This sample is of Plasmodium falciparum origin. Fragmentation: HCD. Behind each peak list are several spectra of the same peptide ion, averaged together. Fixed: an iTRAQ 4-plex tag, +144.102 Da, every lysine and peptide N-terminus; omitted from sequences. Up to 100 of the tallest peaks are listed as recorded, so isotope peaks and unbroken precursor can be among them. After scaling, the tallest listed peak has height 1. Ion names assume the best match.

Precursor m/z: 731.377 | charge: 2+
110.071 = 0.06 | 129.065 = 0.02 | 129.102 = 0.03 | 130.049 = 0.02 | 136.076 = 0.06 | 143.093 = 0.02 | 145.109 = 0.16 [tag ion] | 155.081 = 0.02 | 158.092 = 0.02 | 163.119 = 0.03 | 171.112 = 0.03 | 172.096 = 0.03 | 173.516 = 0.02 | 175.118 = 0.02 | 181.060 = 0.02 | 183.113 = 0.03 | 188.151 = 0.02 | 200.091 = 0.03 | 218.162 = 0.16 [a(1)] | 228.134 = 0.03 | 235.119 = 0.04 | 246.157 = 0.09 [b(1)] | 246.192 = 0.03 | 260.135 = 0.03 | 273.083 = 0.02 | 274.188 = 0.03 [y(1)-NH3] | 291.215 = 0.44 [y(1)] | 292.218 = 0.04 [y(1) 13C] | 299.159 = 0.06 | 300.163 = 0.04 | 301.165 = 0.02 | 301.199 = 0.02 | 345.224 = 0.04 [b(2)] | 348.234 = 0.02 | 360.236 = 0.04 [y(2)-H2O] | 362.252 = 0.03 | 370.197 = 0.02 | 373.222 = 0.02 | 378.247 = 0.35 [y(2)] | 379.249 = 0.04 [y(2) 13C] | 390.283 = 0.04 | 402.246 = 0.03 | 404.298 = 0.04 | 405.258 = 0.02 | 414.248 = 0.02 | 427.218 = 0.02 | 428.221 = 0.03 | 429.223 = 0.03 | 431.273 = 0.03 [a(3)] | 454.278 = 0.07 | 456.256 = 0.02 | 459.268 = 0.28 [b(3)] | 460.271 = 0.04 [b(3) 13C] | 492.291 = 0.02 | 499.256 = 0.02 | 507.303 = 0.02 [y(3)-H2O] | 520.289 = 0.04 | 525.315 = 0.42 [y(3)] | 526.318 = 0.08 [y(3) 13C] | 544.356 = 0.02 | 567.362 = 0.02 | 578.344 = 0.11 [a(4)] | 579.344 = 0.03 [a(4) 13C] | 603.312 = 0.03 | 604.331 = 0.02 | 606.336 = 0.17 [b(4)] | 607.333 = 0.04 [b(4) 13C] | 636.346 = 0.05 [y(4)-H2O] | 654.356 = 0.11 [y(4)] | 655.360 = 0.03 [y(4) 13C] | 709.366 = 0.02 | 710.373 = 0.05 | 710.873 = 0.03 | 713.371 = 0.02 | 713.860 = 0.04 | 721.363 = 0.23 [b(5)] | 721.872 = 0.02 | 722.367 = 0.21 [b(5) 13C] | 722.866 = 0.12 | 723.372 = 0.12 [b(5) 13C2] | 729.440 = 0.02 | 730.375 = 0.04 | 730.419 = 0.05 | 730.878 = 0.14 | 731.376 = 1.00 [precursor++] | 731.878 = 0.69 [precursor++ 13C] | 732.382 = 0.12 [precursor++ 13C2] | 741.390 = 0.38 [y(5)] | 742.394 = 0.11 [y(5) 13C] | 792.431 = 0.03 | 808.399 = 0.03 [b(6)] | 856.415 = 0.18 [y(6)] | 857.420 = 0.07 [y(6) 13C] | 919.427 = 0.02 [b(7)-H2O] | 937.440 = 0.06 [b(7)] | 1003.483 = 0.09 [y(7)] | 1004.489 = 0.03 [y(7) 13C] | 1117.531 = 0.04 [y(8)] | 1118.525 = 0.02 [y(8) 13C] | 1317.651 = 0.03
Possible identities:
* TVNFDSEFSK | confident
Chemical formula: C60[13C]6H100N14[15N]2O21; Bond coverage: 9 of 9; Order not shown by the fragments: none